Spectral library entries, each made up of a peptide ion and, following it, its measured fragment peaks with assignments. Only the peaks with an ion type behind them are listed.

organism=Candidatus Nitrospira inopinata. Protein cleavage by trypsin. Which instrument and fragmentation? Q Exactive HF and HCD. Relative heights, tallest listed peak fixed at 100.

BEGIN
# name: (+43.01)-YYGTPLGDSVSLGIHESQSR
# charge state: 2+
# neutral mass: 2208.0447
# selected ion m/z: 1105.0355
   peak_mz  INTENSITY        Ion
================================
   175.120       21.4         y1
   179.082       19.9         a1
   207.077       26.4         b1
   262.152        9.3         y2
   322.141       15.0 internal YGT
   370.141       37.3         b2
   383.193       43.1 internal PLGD
   427.162       49.4         b3
   470.226        8.9 internal PLGDS
   477.243       36.1         y4
   528.211       13.8         b4
   606.285       26.2         y5
   736.361       16.0      y14++
   743.345       71.6         y6
   832.426       12.2  y16-H2O++
   841.430       90.6      y16++
   856.428       13.1         y7
   913.450       62.2         y8
  1001.997       12.6      y19++
  1026.534       24.6         y9
  1113.567       70.1        y10
  1212.635       15.6        y11
  1299.669       52.4        y12
  1414.691       16.1        y13
  1471.716       46.9        y14
  1584.799       10.4        y15
  1664.840        8.9    y16-NH3
  1681.855      100.0        y16
  1839.927        9.2        y18
END
P(correct): 0.90